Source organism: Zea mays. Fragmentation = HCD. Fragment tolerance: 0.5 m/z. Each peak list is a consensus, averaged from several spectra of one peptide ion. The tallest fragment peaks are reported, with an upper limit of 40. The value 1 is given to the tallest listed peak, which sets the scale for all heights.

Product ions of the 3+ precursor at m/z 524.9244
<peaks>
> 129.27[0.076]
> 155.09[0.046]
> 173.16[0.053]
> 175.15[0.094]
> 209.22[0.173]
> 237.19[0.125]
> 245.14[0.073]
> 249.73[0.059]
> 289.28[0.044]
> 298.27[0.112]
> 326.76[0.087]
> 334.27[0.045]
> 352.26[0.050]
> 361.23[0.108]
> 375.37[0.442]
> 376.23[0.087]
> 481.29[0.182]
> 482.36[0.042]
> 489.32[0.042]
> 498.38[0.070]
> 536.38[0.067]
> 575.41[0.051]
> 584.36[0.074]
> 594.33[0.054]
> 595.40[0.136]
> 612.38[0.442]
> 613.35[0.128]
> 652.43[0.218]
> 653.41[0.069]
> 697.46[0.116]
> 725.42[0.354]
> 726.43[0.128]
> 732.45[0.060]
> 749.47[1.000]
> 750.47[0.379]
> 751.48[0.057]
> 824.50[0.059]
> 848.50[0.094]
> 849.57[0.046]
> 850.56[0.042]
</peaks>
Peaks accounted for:
- 175.15: y1
- 209.22: a2
- 237.19: b2
- 249.73: y4^2+
- 298.27: y5^2+
- 326.76: y6^2+
- 334.27: b3-18
- 352.26: b3
- 361.23: y3
- 375.37: y7^2+
- 498.38: y4
- 584.36: a5
- 594.33: b5-18
- 595.40: y5
- 612.38: b5
- 613.35: b5 M+1
- 652.43: y6
- 653.41: y6 M+1
- 697.46: a6
- 725.42: b6
- 726.43: b6 M+1
- 732.45: y7-17
- 749.47: y7
- 750.47: y7 M+1
- 824.50: b7
- 848.50: y8
- 849.57: y8 M+1
Candidate: HVDEMIVPGPHGER [very high]
Calculated monoisotopic mass: 1571.7515 Da; Share of listed intensity explained: 85%; Cleavages seen: 10 of 13; Order not shown by the fragments: H1-V2, E4-M5, G12-E13